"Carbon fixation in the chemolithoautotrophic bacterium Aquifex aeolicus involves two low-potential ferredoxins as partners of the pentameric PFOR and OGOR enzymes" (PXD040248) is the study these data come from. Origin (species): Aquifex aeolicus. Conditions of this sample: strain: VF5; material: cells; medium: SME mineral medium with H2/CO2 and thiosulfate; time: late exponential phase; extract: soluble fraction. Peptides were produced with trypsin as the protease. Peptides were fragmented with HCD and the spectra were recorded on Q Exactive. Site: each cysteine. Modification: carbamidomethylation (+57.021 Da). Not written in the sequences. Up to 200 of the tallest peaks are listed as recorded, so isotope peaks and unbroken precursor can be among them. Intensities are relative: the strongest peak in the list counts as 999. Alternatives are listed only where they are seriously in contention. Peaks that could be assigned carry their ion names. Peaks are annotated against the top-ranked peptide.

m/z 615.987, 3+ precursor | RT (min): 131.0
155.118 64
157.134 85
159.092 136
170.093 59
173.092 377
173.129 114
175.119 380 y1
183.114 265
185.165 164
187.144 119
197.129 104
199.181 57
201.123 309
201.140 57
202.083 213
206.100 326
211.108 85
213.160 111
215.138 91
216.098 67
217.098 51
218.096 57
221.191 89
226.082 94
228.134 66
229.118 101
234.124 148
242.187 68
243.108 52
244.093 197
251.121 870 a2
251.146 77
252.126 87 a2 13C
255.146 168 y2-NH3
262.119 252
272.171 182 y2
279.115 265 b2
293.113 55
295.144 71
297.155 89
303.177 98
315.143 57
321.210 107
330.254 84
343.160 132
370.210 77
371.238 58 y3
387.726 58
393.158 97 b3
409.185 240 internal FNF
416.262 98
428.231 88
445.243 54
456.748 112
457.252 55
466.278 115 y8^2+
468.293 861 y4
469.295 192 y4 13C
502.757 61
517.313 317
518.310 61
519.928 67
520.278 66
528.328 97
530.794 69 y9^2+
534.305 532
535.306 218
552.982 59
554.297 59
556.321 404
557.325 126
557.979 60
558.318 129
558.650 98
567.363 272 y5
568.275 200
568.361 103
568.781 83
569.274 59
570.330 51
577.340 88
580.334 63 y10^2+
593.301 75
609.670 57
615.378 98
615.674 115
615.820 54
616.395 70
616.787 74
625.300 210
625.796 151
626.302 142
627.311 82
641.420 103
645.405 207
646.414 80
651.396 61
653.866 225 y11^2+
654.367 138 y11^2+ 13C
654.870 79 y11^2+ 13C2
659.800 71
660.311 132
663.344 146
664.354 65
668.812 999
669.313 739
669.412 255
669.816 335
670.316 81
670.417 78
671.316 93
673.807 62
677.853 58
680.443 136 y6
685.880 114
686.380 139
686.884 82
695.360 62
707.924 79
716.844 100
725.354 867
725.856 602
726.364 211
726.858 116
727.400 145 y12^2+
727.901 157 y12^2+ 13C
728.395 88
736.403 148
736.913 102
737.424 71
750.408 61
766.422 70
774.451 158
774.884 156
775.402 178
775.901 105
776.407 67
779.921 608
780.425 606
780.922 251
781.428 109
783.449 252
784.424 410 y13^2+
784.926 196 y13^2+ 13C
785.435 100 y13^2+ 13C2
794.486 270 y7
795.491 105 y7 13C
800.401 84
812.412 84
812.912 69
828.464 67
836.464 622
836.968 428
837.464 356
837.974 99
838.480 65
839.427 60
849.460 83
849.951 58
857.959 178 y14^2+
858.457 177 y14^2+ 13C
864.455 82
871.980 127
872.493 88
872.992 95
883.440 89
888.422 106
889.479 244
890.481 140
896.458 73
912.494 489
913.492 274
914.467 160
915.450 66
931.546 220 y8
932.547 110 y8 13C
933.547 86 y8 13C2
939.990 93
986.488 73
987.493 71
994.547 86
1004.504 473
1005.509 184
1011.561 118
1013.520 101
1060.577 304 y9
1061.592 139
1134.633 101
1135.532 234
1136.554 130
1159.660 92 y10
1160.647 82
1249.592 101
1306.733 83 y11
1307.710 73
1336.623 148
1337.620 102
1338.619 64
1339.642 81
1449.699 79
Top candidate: MFNFFVEHNIVPVPR
Estimated confidence: very strong
Molecular formula: C88H128N22O20S
Intensity explained: 22%
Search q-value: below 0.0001
From protein: diguanylate cyclase (aq_689, O66912)
Organism: Aquifex aeolicus
Precursor neutral mass: 1844.939 Da
Order not fixed by the main ion series: none
Probably mixed in: KIAGWINEVLSNMDDEKTIQR (4+), giving b2 242.187, y2 303.177, y3 416.262, b5 556.321, y5 645.405, b6 669.412, y6 774.451, b7 783.449, y7 889.479, b8 912.494, y8 1004.504, b9 1011.561, y9 1135.532, y11 1336.623, y12 1449.699